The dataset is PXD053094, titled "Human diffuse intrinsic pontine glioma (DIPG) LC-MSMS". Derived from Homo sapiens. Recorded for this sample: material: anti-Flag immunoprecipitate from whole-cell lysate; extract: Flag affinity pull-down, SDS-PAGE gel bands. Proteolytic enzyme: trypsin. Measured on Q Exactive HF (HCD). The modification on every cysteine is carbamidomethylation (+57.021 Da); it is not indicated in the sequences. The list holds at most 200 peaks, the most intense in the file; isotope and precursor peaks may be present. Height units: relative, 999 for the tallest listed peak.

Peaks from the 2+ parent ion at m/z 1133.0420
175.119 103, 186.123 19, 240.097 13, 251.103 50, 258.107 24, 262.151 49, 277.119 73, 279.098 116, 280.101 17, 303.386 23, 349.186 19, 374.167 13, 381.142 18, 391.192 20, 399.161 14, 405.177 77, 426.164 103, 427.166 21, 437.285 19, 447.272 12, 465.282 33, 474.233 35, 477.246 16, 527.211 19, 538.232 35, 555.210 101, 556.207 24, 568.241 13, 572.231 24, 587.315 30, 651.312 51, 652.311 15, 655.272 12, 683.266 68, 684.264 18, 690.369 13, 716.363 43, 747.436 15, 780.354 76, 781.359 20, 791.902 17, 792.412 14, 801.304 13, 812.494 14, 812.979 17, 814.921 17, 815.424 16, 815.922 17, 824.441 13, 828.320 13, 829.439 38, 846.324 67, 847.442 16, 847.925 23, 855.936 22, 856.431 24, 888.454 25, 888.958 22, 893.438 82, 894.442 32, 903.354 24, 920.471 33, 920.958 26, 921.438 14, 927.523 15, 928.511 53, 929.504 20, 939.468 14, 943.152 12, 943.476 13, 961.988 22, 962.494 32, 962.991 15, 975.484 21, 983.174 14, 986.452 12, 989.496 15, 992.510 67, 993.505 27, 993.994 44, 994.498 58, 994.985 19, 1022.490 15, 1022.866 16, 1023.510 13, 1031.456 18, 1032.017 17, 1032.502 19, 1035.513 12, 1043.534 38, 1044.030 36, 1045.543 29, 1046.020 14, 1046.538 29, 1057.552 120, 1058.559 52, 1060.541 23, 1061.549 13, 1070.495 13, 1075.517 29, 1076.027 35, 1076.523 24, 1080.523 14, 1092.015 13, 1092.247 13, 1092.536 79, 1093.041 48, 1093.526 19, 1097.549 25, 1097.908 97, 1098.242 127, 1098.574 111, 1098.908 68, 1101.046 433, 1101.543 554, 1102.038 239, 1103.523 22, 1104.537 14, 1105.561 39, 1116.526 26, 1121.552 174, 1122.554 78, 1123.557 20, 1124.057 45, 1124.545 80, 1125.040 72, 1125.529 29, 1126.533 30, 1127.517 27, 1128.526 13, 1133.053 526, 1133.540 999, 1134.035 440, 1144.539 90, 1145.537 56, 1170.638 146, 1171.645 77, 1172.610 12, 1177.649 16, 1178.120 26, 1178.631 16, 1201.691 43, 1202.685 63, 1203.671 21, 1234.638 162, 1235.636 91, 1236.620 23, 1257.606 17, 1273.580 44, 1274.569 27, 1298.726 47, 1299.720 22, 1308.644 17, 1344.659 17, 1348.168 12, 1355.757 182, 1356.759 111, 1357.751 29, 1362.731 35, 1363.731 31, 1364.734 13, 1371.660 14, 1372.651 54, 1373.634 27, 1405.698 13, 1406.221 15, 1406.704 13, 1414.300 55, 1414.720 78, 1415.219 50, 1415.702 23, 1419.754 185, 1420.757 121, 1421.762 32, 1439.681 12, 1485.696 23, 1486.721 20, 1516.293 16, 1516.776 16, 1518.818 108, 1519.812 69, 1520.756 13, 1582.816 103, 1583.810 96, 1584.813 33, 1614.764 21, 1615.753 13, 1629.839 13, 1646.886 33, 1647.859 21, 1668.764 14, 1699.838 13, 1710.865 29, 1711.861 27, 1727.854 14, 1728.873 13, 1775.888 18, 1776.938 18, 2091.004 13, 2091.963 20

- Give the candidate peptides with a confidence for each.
  DYFEQYGKIEVIEIM(+15.99)TDR
Probability: 0.99
Runners-up: nothing close

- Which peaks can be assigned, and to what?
  175.12 → y(1)
391.19 → y(3)
538.23 → y(4)
651.31 → y(5)
780.35 → y(6)
893.44 → y(7)
992.51 → y(8)
1121.55 → y(9)
1234.64 → y(10)
1362.73 → y(11)
1419.75 → y(12)
1582.82 → y(13)
791.90 → y(13)++
1710.87 → y(14)
855.94 → y(14)++
920.47 → y(15)++
993.99 → y(16)++
1075.52 → y(17)++
279.10 → b(2)
426.16 → b(3)
555.21 → b(4)
683.27 → b(5)
846.32 → b(6)
903.35 → b(7)
1031.46 → b(8)
1144.54 → b(9)
1273.58 → b(10)
1372.65 → b(11)
1614.76 → b(13)
1727.85 → b(14)
2091.00 → b(17)
374.17 → y(3)-NH3
474.23 → y(4)-CH4SO
587.32 → y(5)-CH4SO
829.44 → y(7)-CH4SO
928.51 → y(8)-CH4SO
975.48 → y(8)-NH3
1057.55 → y(9)-CH4SO
1103.52 → y(9)-H2O
1170.64 → y(10)-CH4SO
1298.73 → y(11)-CH4SO
1355.76 → y(12)-CH4SO
1518.82 → y(13)-CH4SO
1646.89 → y(14)-CH4SO
847.44 → y(14)-NH3++
1043.53 → y(17)-CH4SO++
828.32 → b(6)-H2O
1126.53 → b(9)-H2O
1127.52 → b(9)-NH3
251.10 → a(2)
527.21 → a(4)
655.27 → a(5)
1101.05 → prec-CH4SO++
1124.06 → prec-H2O++
1124.55 → prec-NH3++
186.12 → GK internal
240.10 → EQ-H2O internal
258.11 → EQ internal
277.12 → FE internal
349.19 → YGK internal
405.18 → FEQ internal
477.25 → QYGK internal
568.24 → YFEQ internal
280.10 → b(2) M+1
427.17 → b(3) M+1
652.31 → y(5) M+1
684.26 → b(5) M+1
781.36 → y(6) M+1
856.43 → y(14)++ M+1
894.44 → y(7) M+1
994.50 → y(16)++ M+1
1044.03 → y(17)-CH4SO++ M+1
1058.56 → y(9)-CH4SO M+1
1076.03 → y(17)++ M+1
1076.52 → y(17)++ M+2
1101.54 → prec-CH4SO++ M+1
1102.04 → prec-CH4SO++ M+2
1122.55 → y(9) M+1
1123.56 → y(9) M+2
1125.04 → prec-NH3++ M+1
1128.53 → b(9)-NH3 M+1
1145.54 → b(9) M+1
1171.65 → y(10)-CH4SO M+1
1235.64 → y(10) M+1
1299.72 → y(11)-CH4SO M+1
1356.76 → y(12)-CH4SO M+1
1357.75 → y(12)-CH4SO M+2
1363.73 → y(11) M+1
1364.73 → y(11) M+2
1420.76 → y(12) M+1
1421.76 → y(12) M+2
1519.81 → y(13)-CH4SO M+1
1583.81 → y(13) M+1
1584.81 → y(13) M+2
1711.86 → y(14) M+1

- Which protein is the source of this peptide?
  Heterogeneous nuclear ribonucleoprotein A1 (HNRNPA1, P09651), residues 123 to 140 (shared; other genes: 2).